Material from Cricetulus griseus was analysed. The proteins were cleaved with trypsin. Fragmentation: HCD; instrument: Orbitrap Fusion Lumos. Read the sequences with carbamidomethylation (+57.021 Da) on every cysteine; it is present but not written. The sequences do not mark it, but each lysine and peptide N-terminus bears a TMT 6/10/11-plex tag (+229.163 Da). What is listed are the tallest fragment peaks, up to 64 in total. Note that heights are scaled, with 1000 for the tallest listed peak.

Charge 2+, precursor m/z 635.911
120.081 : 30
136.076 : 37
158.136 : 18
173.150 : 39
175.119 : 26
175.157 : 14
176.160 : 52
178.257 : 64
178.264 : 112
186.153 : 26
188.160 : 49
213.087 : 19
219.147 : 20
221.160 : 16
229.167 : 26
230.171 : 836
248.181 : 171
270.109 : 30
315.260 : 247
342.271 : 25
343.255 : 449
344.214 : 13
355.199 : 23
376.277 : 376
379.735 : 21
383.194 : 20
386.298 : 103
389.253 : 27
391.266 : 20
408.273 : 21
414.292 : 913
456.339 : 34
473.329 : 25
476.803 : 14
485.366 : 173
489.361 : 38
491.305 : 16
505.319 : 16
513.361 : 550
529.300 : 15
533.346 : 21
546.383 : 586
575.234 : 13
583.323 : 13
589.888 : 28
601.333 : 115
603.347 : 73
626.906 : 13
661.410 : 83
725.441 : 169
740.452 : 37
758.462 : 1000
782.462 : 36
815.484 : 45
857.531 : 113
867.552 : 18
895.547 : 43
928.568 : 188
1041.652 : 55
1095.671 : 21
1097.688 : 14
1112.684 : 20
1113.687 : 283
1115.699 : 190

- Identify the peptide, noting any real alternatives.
  LAVPDGLK
Conf.: confident

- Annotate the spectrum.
    213.087 int. PD
  230.171 cleaved tag
  270.109 int. PDG
  315.260 a1
  343.255 b1
  376.277 y1
  379.735 y5^2
  383.194 int. AVPD
  386.298 a2
  414.292 b2
  485.366 a3
  489.361 y2
  513.361 b3
  546.383 y3
  626.906 precursor-H2O^2
  661.410 y4
  725.441 b5
  740.452 y5-H2O
  758.462 y5
  782.462 b6
  857.531 y6
  867.552 a7
  895.547 b7
  928.568 y7

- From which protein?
  Anion exchange protein (Slc4a1, A0A8C2NAJ7), residues 645 to 652 (other genes whose proteins hold it: 1).